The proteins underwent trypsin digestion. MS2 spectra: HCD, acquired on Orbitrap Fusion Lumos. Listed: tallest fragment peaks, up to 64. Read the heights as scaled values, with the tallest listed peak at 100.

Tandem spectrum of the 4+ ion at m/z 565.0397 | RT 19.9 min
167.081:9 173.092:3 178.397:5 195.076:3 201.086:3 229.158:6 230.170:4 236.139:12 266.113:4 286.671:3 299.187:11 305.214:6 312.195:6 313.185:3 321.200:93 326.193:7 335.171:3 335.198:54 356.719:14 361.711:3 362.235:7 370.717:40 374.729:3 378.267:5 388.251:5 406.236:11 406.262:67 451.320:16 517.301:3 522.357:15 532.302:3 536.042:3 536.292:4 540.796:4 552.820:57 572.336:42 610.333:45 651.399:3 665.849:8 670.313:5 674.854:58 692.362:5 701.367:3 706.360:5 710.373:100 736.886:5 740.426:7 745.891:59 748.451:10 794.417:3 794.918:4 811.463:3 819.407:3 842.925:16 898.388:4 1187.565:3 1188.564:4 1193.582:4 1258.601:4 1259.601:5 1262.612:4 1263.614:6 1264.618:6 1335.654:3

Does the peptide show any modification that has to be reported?
Yes, this peptide has a TMTpro tag on the N-terminus, phosphorylation on S3 and a TMTpro tag on K15.

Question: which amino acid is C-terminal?
Lysine, K.

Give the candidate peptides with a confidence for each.
(tmtpro)-TPS(ph)PAAEDAREPEAK(tmtpro) - 0.95

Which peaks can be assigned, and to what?
710.373  y_10^2+
406.262  b_1
745.891  y_11^2+
674.854  y_9^2+
552.820  y_7^2+
610.333  y_8^2+
572.336  b_3-H3PO4
451.320  y_1
522.357  y_2
748.451  y_4
665.849  y_9-H2O^2+
740.426  b_5-H3PO4
305.214  cleaved tag
670.313  b_3
706.360  b_11-H3PO4^2+
736.886  y_11-H2O^2+
378.267  a_1
794.918  y_12^2+ isotope
819.407  b_13-H3PO4^2+
173.092  internal-AE-CO
701.367  y_10-H2O^2+
811.463  b_6-H3PO4
794.417  y_12^2+
651.399  y_3
201.086  internal-AE
517.301  y_6^2+
374.729  y_4^2+

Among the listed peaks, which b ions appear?
b1 and b3.

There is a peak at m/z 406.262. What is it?
m/z 406.262 is due to b_1, that is, the first residue (T), charge 1+.